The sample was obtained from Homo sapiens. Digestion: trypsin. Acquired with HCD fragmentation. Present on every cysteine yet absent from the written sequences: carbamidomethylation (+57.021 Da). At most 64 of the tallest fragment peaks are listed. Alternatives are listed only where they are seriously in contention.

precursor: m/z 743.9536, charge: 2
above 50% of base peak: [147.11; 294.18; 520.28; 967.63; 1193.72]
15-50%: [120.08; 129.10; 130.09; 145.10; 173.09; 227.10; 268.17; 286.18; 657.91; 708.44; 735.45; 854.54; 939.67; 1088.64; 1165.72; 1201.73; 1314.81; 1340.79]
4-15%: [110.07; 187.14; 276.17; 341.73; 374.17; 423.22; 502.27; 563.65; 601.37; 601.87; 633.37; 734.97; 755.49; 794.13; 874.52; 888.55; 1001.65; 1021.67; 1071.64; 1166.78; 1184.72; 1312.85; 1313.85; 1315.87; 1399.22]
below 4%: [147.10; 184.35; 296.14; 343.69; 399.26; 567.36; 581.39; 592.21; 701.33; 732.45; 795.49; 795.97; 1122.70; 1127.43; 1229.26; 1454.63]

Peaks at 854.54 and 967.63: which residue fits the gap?
The gap equals 113.09 and corresponds to leucine or isoleucine (L/I), which has a residue mass of 113.08.

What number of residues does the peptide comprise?
The peptide is 13 residues long.

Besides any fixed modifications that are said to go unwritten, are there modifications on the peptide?
No modifications to list.

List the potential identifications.
ATLLSLRVLPEFK
Match probability: 99%

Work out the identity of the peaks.
F immonium at 120.08, y(1)-H2O at 129.10, y(1)-NH3 at 130.09, a(2) at 145.10, y(1) at 147.11, b(2) at 173.09, int(PE) at 227.10, b(3)-H2O at 268.17, y(2)-H2O at 276.17, b(3) at 286.18, y(2) at 294.18, int(PEF) at 374.17, y(3) at 423.22, y(4)-H2O at 502.27, y(4) at 520.28, y(10)^2+ at 601.37, y(5) at 633.37, y(11)^2+ at 657.91, y(12)^2+ at 708.44, b(8) at 854.54, b(9) at 967.63, y(9) at 1088.64, b(11) at 1193.72, y(10) at 1201.73, y(11) at 1314.81, b(12) at 1340.79

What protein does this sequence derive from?
Focadhesin (FOCAD, Q5VW36), residues 1778 to 1790.

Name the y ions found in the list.
y1, y2, y3, y4, y5, y9, y10, y11 and y12.

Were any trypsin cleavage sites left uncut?
Cleavage was missed after R7, for a total of 1.

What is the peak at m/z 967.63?
m/z 967.63 is due to b(9), that is, the first 9 residues (ATLLSLRVL), charge 1+.